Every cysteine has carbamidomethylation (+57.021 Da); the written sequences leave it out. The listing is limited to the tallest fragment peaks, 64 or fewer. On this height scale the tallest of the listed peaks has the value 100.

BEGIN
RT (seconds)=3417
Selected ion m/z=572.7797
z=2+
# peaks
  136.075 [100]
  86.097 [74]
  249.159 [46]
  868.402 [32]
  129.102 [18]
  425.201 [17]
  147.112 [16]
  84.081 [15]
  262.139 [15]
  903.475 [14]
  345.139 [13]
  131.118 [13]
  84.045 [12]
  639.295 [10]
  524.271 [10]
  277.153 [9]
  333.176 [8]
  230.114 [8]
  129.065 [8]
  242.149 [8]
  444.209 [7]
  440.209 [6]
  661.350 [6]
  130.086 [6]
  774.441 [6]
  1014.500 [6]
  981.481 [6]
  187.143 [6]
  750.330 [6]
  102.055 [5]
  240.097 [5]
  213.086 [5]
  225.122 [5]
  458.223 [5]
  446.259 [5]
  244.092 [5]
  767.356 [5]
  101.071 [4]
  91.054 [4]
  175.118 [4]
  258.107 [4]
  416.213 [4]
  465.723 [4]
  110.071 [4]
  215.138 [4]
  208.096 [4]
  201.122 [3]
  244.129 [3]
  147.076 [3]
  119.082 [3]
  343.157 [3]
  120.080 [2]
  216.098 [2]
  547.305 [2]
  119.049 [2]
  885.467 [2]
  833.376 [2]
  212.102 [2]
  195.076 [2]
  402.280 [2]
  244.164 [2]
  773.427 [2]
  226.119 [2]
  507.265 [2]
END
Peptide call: YLTQDVYDK
Match confidence: 99%
Modified residues: none
Formula: C52H77N11O18
Calculated monoisotopic mass: 1143.5448 Da
Explained intensity: 74%
Bond coverage: 8 of 8
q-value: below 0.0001
Protein match: E2.7.3.3 (MEDL_52161, A0A8S3U7C5)
Residues: 23-31
Observed mass: 1143.545 Da
Residues the ladder does not order: none
Marked peaks:
84.045,imm. Q-NH3
84.081,imm. K-NH3
86.097,imm. L/I
101.071,imm. Q
129.102,y1-H2O
130.086,y1-NH3
136.075,imm. Y
147.112,y1
187.143,int LT-CO
212.102,int TQ-H2O
215.138,int LT
216.098,int QD-CO
230.114,int TQ
244.092,int QD
244.129,y2-H2O
249.159,a2
262.139,y2
277.153,b2
343.157,int QDV
345.139,int TQD
425.201,y3
444.209,int TQDV
458.223,int LTQD
524.271,y4
639.295,y5
750.330,y6-NH3
767.356,y6
868.402,y7
981.481,y8
Another precursor seems to contribute: LQELNTIADK, charge 2, m/z 572.81; its peaks: b2 242.149, y3 333.176, y4 446.259, y5 547.305, y6 661.350, y8 903.475

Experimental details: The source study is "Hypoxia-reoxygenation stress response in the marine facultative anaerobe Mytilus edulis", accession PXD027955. Species of origin: Mytilus edulis. Sample details: material: digestive gland mitochondria; extract: phosphoprotein enrichment; treatment: normoxic control. The proteins were cleaved with trypsin. Data acquired on Q Exactive.